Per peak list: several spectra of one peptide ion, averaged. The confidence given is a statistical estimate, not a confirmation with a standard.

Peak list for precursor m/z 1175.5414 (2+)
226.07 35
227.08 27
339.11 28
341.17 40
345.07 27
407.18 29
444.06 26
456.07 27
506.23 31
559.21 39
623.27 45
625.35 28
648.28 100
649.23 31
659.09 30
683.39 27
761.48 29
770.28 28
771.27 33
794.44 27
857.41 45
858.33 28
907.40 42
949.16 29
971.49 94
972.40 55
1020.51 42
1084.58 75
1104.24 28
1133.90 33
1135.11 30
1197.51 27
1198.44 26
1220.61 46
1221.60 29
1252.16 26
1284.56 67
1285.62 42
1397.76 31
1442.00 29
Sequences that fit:
  NGSDSDTEFLSLLNSFSELM[Oxidation]K, probability 90%
PTMs: oxidation on M20
Calculated mass: 2349.0682 Da
Intensity explained: 42%
Order not shown by the fragments: N1-F9, S17-E18, L19-K21
Fragment matches: {"407.18": "y(3)+", "444.06": "b(5)-NH3+", "559.21": "b(6)-NH3+", "623.27": "y(5)+", "770.28": "y(6)+", "857.41": "y(7)+", "858.33": "y(7)+ isotope", "971.49": "y(8)+", "972.40": "y(8)+ isotope", "1084.58": "y(9)+", "1197.51": "y(10)+", "1284.56": "y(11)+", "1285.62": "y(11)+ isotope", "1397.76": "y(12)+"}

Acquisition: The sample originates from Zea mays. Which fragmentation method? HCD. Fragment masses are of low resolution, good to about 0.5 m/z.